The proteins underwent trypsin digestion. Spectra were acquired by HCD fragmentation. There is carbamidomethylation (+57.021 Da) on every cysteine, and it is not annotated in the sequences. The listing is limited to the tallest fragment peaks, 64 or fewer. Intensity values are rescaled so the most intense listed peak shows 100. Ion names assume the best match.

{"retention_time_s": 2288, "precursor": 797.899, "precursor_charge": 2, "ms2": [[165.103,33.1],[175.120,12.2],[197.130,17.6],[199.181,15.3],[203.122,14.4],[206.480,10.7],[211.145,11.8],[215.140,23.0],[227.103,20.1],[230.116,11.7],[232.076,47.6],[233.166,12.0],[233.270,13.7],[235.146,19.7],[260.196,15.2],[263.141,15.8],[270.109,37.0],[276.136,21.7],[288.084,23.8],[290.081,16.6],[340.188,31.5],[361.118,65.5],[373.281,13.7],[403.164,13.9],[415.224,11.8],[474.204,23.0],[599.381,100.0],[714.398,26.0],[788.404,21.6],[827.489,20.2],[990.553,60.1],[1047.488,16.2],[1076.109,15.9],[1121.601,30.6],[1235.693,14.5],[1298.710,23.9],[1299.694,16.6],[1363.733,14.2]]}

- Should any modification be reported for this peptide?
  Nope.

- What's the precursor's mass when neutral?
  Applying (m/z − 1.00728) × 2 yields 1593.783 Da.

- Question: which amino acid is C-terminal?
  Residue: lysine (K).

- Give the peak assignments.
  y2 +IK 260.196, y3 +L 373.281, y5 +PE 599.381, y6 +D 714.398, y7 +L 827.489, y8 +Y 990.553, y9 +M 1121.601, y11 +EL 1363.733, b2 +AC 232.076, b3 +E 361.118, b4 +L 474.204, internal PE 227.103, internal CE 290.081, internal PEL 340.188, internal CEL 403.164

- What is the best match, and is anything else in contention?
  ACELMYLDPELIK, probability 99%

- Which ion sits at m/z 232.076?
  The ion observed at m/z 232.076 is b2. It represents the first 2 residues (AC), charge 1+.

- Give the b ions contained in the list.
  b2, b3 and b4.

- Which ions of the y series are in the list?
  y2, y3, y5, y6, y7, y8, y9 and y11.